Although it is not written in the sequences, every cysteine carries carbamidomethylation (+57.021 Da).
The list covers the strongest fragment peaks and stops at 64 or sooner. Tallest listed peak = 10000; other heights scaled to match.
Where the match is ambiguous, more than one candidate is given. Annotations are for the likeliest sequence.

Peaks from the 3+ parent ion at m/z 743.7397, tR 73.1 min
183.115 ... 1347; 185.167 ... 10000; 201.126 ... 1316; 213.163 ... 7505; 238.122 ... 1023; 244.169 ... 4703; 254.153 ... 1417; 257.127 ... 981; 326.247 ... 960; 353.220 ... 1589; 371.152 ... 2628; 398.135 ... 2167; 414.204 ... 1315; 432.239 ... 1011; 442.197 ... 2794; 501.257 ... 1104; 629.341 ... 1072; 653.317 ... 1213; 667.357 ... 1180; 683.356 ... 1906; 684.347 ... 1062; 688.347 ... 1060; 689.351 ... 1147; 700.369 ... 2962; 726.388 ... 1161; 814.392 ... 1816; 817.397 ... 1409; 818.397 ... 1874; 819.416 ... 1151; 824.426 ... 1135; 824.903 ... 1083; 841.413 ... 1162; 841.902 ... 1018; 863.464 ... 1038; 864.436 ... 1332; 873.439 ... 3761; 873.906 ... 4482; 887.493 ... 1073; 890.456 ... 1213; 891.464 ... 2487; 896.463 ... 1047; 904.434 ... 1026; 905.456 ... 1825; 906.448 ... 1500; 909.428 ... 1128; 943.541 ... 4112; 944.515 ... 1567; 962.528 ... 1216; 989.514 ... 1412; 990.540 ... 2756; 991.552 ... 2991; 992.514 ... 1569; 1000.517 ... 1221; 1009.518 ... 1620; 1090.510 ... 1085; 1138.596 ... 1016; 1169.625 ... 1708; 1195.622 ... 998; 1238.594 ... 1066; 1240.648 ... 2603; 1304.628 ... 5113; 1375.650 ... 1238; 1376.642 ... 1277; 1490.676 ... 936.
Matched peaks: none made
Leading candidate: no confident match
Measured neutral mass: 2228.197 Da

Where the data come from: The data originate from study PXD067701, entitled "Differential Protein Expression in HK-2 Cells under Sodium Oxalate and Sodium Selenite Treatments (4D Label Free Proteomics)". Sample source (organism): Homo sapiens. Conditions of this sample: strain: HK-2; material: cells; treatment: sodium oxalate. Protein cleavage by trypsin. The fragmentation method was HCD, and the measurements were made on Q Exactive.